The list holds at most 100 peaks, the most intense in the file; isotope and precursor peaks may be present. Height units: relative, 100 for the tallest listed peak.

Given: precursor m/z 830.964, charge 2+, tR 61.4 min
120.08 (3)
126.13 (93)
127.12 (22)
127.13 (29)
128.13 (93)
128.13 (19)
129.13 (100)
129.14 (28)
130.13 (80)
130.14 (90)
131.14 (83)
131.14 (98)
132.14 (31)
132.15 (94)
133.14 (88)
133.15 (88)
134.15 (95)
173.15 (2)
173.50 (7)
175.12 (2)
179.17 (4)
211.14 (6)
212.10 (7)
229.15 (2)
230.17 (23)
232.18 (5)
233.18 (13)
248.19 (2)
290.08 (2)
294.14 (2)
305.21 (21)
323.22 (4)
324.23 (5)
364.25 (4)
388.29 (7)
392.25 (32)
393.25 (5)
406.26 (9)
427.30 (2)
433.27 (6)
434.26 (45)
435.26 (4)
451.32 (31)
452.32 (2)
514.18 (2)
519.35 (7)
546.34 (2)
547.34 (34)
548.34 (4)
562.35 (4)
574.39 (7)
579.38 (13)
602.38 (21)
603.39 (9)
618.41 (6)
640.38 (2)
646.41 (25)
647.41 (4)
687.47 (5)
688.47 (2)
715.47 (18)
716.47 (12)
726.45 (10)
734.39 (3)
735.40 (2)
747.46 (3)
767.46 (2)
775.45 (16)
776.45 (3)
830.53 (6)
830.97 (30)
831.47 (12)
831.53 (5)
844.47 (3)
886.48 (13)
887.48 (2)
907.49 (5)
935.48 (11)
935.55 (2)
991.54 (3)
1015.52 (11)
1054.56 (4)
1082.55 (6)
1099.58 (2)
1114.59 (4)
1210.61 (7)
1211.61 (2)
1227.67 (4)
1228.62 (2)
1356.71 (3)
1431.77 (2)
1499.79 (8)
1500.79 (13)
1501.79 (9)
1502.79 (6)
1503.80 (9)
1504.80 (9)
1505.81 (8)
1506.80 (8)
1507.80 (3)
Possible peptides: {"(tmtpro)-ELVEC(cam)FQK(tmtpro)": "firm, 99%"}
Modified residues: a TMTpro tag on the N-terminus, carbamidomethylation on C5 and a TMTpro tag on K8
Chemical formula: C62[13C]14H123N13[15N]4O21S
Theoretical neutral mass: 1659.9151 Da
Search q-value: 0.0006
Source protein: Delta(3,5)-Delta(2,4)-dienoyl-CoA isomerase, mitochondrial (Ech1, Q62651)
Neutral mass: 1659.913 Da
Order not fixed by the main ion series: none
Interpreted peaks:
120.08 → immonium F
126.13 → reporter ion
127.12 → reporter ion
127.13 → reporter ion
128.13 → reporter ion
128.13 → reporter ion
129.13 → reporter ion
129.14 → reporter ion
130.13 → reporter ion
130.14 → reporter ion
131.14 → reporter ion
131.14 → reporter ion
132.14 → reporter ion
132.15 → reporter ion
133.14 → reporter ion
133.15 → reporter ion
134.15 → reporter ion
290.08 → internal EC(cam)
305.21 → whole tag
406.26 → a1
434.26 → b1
435.26 → b1 iso1
451.32 → y1
452.32 → y1 iso1
519.35 → a2
547.34 → b2
548.34 → b2 iso1
562.35 → y2-NH3
579.38 → y2
618.41 → a3
646.41 → b3
647.41 → b3 iso1
726.45 → y3
747.46 → a4
775.45 → b4
776.45 → b4 iso1
830.97 → precursor^2
831.47 → precursor^2 iso1
886.48 → y4
887.48 → y4 iso1
907.49 → a5
935.48 → b5
1015.52 → y5
1054.56 → a6
1082.55 → b6
1114.59 → y6
1210.61 → b7
1211.61 → b7 iso1
1227.67 → y7

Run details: The specimen is from Rattus norvegicus. The sample: material: whole brain. The peptides come from proteins digested with trypsin. Setup: Orbitrap Fusion, HCD.